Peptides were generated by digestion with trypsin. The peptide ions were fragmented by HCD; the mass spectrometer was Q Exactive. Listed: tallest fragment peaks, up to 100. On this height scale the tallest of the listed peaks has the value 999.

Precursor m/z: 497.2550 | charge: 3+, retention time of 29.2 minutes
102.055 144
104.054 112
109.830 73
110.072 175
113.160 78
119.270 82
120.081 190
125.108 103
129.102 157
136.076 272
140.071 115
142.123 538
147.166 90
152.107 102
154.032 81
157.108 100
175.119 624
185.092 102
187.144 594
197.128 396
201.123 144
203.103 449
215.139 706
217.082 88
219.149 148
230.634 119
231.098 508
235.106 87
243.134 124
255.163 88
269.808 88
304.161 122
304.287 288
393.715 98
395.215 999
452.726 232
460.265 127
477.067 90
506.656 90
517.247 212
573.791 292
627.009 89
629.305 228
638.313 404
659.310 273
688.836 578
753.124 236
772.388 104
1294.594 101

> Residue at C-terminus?
R, arginine.

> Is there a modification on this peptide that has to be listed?
No, none.

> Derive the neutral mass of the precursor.
That works out to 1488.743 Da: (m/z − 1.00728) × 3.

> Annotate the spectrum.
[(175.119, "y1 +R"), (304.161, "y2 +E"), (460.265, "y3 +R"), (230.634, "y3++"), (395.215, "y6++ +ISE"), (452.726, "y7++ +D"), (517.247, "y8++ +E"), (573.791, "y9++ +L"), (638.313, "y10++ +E"), (688.836, "y11++ +T"), (215.139, "b2 +IT"), (157.108, "y1-H2O"), (659.310, "y5-NH3"), (772.388, "y6-NH3"), (629.305, "y10-H2O++"), (197.128, "b2-H2O"), (187.144, "a2"), (201.123, "internal IS"), (203.103, "internal TE-CO"), (217.082, "internal SE"), (231.098, "internal TE"), (243.134, "internal EL"), (102.055, "immonium E")]

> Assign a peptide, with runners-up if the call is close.
ITELEDISERER 99%

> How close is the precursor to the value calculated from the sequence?
Expected m/z 497.2546; deviation +0.8 ppm.

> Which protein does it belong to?
Paramyosin (A0A1I8H9N2), residues 1474 to 1485; the same sequence is also encoded elsewhere (other genes: 5).

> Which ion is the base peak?
The peak at m/z 395.215 belongs to y6++, i.e. the last 6 residues (ISERER), charge 2+.

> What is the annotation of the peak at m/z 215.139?
What appears at m/z 215.139 is b2, namely the first 2 residues (IT), charge 1+.